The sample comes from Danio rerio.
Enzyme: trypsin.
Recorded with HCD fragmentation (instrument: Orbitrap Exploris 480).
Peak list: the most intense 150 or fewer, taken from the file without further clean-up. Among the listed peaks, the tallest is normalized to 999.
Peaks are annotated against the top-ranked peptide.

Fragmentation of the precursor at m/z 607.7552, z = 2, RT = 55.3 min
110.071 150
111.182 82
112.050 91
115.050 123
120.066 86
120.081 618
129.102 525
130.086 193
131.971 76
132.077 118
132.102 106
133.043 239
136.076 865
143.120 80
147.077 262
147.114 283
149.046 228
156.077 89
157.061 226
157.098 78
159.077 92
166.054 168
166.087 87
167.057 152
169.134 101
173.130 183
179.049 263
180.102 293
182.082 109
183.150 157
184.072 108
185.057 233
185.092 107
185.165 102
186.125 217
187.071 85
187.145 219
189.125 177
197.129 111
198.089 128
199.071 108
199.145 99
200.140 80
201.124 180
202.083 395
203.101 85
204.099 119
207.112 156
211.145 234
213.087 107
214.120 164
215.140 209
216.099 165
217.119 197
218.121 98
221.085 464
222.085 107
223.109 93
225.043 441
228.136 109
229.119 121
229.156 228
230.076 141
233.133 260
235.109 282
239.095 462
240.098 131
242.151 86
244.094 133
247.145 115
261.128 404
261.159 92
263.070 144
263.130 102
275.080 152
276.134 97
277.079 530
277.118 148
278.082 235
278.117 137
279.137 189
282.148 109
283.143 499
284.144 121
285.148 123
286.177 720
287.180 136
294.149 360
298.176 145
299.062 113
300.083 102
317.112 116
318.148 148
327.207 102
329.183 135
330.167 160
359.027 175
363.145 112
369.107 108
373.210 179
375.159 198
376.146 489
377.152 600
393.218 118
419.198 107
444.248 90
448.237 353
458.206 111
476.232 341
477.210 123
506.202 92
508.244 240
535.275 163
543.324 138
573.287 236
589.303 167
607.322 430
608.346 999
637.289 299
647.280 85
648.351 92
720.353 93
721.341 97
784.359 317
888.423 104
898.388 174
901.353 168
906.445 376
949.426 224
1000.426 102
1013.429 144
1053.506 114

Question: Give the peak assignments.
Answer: 147.114 [y1+], 294.149 [y2+], 393.218 [y3+], 508.244 [y4+], 637.289 [y5+], 784.359 [y6+], 1013.429 [y8+], 202.083 [b2+], 317.112 [b3+], 129.102 [y1-H2O+], 130.086 [y1-NH3+], 444.248 [y4-CH4SO+], 573.287 [y5-CH4SO+], 949.426 [y8-CH4SO+], 184.072 [b2-H2O+], 185.057 [b2-NH3+], 300.083 [b3-NH3+], 120.081 [Imm-F]

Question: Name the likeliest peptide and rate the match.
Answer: {"SNDNFEDVM(ox)K": 0.99}

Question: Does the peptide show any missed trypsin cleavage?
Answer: None were missed.

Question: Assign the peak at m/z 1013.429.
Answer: The peak at m/z 1013.429 is the ion y8+, which here means the last 8 residues (DNFEDVMK), charge 1+.